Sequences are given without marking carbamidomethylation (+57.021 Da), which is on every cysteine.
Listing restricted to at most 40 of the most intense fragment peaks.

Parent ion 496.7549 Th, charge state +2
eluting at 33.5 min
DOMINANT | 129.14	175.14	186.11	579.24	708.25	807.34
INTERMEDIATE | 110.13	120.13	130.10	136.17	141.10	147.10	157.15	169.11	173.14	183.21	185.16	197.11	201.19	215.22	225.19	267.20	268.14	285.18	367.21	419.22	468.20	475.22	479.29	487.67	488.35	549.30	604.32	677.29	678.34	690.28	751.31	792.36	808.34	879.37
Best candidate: GKVECMLR 0.99
Elemental formula: C40H73N13O12S2 | Error: +0.9 ppm | Intensity explained: 54% | Backbone bonds with an ion: 6 of 7 | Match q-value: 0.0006 | Order not fixed by the main ion series: M6-L7
Annotation: 175.14: y1, 419.22: y3, 579.24: y4, 708.25: y5, 807.34: y6, 468.20: y7^2+, 186.11: b2, 285.18: b3, 157.15: y1-H2O, 690.28: y5-H2O, 169.11: b2-NH3, 267.20: b3-H2O, 677.29: a6, 487.67: p-H2O^2+, 808.34: y6 13C

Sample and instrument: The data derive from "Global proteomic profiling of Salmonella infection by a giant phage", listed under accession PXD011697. Sample species: Salmonella phage SPN3US. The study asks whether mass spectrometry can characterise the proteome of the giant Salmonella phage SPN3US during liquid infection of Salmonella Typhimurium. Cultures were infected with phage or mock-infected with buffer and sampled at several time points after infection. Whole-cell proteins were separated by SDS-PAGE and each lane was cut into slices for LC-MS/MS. Sample details: material: cells; medium: M9CA medium with glucose. enzyme=trypsin. Instrument used: Orbitrap Fusion Lumos. Fragment m/z values are accurate only to about 0.5.